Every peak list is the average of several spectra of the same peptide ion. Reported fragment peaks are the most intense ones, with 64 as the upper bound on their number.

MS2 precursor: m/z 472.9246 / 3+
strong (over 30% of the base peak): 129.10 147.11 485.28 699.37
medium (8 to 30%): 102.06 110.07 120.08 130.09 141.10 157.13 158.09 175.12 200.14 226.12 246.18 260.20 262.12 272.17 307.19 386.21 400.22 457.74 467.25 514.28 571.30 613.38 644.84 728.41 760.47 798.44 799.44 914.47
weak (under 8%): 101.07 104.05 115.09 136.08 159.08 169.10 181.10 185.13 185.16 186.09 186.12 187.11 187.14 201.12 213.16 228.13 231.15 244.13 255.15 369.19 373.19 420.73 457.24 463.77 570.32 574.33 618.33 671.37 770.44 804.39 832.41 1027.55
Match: KFNIDADKVNPR (confidence 99%)
Modified residues: none | Formula: C62H101N19O19 | Monoisotopic mass: 1415.7521 Da | Intensity explained: 40% | Order taken from the database: none
Explained peaks: F immonium (120.08), y1-17 (158.09), y1 (175.12), y2-17 (255.15), y2 (272.17), y5(2+) (307.19), y3-17 (369.19), b3-17 (373.19), y3 (386.21), y7(2+) (400.22), internal-DKVN (457.24), y8(2+) (457.74), p-17(3+) (467.25), y4 (485.28), y9(2+) (514.28), y10(2+) (571.30), y5 (613.38), b5 (618.33), y11(2+) (644.84), y6 (728.41), y7 (799.44), b7 (804.39), y8 (914.47), y9 (1027.55)

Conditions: This sample is of Escherichia coli origin. Precursor fragmentation: HCD.